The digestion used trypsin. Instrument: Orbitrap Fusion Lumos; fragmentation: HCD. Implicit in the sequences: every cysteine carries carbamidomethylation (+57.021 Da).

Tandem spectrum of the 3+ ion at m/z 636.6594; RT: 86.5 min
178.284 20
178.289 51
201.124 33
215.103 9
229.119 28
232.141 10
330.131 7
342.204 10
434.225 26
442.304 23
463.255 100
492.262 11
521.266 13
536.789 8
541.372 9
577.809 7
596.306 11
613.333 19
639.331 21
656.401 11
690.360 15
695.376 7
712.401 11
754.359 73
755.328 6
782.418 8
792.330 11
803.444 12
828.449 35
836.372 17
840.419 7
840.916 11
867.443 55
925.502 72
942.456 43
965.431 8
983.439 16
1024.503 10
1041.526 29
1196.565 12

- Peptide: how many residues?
  Peptide length = 17 residues.

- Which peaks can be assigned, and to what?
  754.36 is y6 | 867.44 is y7 | 942.46 is b9 | 1041.53 is b10 | 434.23 is y7²⁺ | 639.33 is y5 | 613.33 is b6 | 690.36 is y6-CH4SO | 1196.57 is y10 | 803.44 is y7-CH4SO | 712.40 is b7 | 492.26 is y4 | 596.31 is b6-NH3 | 1024.50 is b10-NH3 | 232.14 is y2 | 330.13 is int VDD | 695.38 is b7-NH3

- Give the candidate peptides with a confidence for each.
  LTNANVVDDVIDFM[Oxidation]LGR
Reliability: 0.99

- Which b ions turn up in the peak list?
  b6, b7, b9 and b10.

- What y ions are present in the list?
  y2, y4, y5, y6, y7 and y10.

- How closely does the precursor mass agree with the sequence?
  Against the calculated m/z of 636.6559, the error is +5.5 ppm.